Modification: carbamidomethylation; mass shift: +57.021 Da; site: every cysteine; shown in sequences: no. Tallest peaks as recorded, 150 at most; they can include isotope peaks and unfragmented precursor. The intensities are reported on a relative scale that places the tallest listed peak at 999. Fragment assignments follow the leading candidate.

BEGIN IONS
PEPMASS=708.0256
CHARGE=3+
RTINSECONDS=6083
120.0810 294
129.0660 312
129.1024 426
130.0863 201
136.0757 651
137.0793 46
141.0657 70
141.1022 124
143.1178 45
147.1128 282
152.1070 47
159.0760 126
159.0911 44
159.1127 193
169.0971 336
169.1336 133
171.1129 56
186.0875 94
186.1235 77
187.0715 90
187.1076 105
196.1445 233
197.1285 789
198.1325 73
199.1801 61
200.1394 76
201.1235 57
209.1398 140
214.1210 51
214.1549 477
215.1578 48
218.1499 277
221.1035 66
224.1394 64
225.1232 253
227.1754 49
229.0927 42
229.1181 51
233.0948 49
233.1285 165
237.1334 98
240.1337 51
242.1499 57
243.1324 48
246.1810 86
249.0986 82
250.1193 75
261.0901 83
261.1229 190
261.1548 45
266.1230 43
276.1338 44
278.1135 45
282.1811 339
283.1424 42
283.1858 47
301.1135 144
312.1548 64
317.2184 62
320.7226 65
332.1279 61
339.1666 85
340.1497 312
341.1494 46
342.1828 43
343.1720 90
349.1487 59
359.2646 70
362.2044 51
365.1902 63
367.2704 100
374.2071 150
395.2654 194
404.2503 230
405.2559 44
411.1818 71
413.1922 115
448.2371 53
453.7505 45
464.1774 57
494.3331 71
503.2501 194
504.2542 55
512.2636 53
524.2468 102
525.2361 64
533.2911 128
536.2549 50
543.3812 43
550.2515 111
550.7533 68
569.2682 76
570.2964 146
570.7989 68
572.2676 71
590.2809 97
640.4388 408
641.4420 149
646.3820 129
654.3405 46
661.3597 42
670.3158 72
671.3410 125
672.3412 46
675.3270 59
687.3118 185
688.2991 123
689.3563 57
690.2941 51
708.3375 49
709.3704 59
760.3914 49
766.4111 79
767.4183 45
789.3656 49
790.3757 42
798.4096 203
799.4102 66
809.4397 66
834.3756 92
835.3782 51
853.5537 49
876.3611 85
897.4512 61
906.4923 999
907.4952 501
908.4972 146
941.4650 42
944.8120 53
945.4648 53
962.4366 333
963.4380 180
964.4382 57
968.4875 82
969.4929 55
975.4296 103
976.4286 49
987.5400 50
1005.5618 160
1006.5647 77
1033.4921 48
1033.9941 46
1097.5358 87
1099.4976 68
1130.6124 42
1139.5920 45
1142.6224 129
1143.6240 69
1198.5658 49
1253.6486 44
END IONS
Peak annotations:
m/z 147.11: y1 +K
m/z 218.15: y2 +A
m/z 317.22: y3 +V
m/z 159.11: y3++
m/z 404.25: y4 +S
m/z 533.29: y5 +E
m/z 646.38: y6 +L
m/z 809.44: y7 +Y
m/z 906.49: y8 +P
m/z 453.75: y8++
m/z 1005.56: y9 +V
m/z 1142.62: y10 +H
m/z 242.15: b2 +QI
m/z 129.10: y1-H2O
m/z 130.09: y1-NH3
m/z 200.14: y2-H2O
m/z 201.12: y2-NH3
m/z 1253.65: y11-NH3
m/z 224.14: b2-H2O
m/z 225.12: b2-NH3
m/z 339.17: b3-H2O
m/z 340.15: b3-NH3
m/z 524.25: b5-H2O
m/z 687.31: b6-H2O
m/z 688.30: b6-NH3
m/z 834.38: b7-H2O
m/z 962.44: b8-H2O
m/z 1099.50: b9-H2O
m/z 550.25: b9-H2O++
m/z 1198.57: b10-H2O
m/z 214.15: a2
m/z 143.12: internal VA-CO
m/z 159.08: internal DA-CO
m/z 169.10: internal SV-H2O
m/z 169.13: internal VP-CO
m/z 171.11: internal VA
m/z 186.09: internal AN
m/z 187.07: internal DA
m/z 187.11: internal SV
m/z 197.13: internal VP
m/z 209.14: internal HV-CO
m/z 229.12: internal ID
m/z 233.13: internal PY-CO
m/z 237.13: internal HV
m/z 243.13: internal LE
m/z 250.12: internal NY-CO
m/z 261.12: internal PY
m/z 266.12: internal QH
m/z 276.13: internal FQ
m/z 278.11: internal NY
m/z 301.11: internal DAN
m/z 349.15: internal ANY
m/z 365.19: internal QHV
m/z 374.21: internal PYL
m/z 413.19: internal FQH
m/z 464.18: internal DANY
m/z 503.25: internal PYLE
m/z 512.26: internal FQHV
m/z 590.28: internal PYLES
m/z 120.08: F immonium
m/z 136.08: Y immonium
m/z 137.08: Y immonium isotope
m/z 198.13: internal VP isotope
m/z 215.16: a2 isotope
m/z 341.15: b3-NH3 isotope
m/z 405.26: y4 isotope
m/z 504.25: internal PYLE isotope
m/z 550.75: b9-H2O++ isotope
m/z 835.38: b7-H2O isotope
m/z 907.50: y8 isotope
m/z 908.50: y8 2nd isotope
m/z 963.44: b8-H2O isotope
m/z 964.44: b8-H2O 2nd isotope
m/z 1006.56: y9 isotope
m/z 1143.62: y10 isotope
Candidates:
- QIDANYFQHVPYLESVAK 99%
Mass error: +0.9 ppm
Share of listed intensity explained: 66%
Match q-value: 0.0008
Measured neutral mass: 2121.055 Da

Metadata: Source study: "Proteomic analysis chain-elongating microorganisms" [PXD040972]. Cell pellets lysed by bead beating in TEAB/NaDOC/B-PER, TCA precipitation, reduction, alkylation, trypsin digestion, HLB SPE; nanoLC C18 (EASY-nLC 1200) with Q Exactive Plus Orbitrap, DDA top 10, label-free quantification. Recorded for this sample: organism: Clostridium kluyveri-dominated enrichment culture; material: cell pellet; medium: mineral medium. Digestion was done with trypsin. The experiment used HCD for fragmentation.